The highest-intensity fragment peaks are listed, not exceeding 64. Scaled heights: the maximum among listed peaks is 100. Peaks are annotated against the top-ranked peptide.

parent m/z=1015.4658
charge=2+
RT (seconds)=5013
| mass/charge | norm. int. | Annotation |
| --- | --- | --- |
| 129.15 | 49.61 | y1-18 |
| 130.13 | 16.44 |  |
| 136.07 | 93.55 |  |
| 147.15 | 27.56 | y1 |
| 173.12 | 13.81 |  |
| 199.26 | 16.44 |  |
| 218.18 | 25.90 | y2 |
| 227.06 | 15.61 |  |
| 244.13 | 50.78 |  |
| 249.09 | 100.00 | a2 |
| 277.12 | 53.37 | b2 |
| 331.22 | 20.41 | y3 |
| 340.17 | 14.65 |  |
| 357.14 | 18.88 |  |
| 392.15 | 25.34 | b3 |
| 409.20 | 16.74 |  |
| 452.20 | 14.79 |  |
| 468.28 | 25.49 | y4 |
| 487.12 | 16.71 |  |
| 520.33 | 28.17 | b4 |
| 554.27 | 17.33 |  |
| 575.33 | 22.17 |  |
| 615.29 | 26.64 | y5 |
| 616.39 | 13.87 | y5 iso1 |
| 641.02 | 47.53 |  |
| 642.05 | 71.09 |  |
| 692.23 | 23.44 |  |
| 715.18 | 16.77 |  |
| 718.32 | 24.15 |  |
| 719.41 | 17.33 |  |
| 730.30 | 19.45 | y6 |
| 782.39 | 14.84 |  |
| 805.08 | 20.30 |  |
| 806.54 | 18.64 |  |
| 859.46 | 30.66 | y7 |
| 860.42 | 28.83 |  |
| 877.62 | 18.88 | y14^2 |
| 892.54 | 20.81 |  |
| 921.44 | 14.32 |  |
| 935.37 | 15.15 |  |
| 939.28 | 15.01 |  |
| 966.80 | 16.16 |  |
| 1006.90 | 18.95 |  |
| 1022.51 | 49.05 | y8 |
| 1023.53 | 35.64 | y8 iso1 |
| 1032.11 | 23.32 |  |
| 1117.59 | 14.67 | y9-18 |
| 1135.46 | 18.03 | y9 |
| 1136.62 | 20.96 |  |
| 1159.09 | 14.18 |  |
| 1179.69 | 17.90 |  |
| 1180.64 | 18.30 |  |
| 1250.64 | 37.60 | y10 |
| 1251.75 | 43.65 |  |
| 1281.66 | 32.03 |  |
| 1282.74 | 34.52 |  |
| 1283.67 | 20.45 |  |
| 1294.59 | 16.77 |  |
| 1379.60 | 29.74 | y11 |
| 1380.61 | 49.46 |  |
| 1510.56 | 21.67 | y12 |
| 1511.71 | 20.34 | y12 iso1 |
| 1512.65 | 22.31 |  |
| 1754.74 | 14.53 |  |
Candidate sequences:
1) YLDQMEDLYEDFHIAK (confidence 0.99)
Modifications: none
Molecular formula: C92H132N20O30S
Precursor mass error: +1.6 ppm
Intensity explained: 40%
Bond coverage: 14 of 15
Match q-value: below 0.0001
Measured neutral mass: 2028.917 Da

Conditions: The specimen is from Xenopus laevis. The sample: material: egg extract; extract: biotinylated H3.3 N-terminal tail peptide pull-down, streptavidin beads. Digest: trypsin. Fragment spectra were generated by HCD and measured on Orbitrap Fusion. MS2 resolution: low (0.5 m/z tolerance).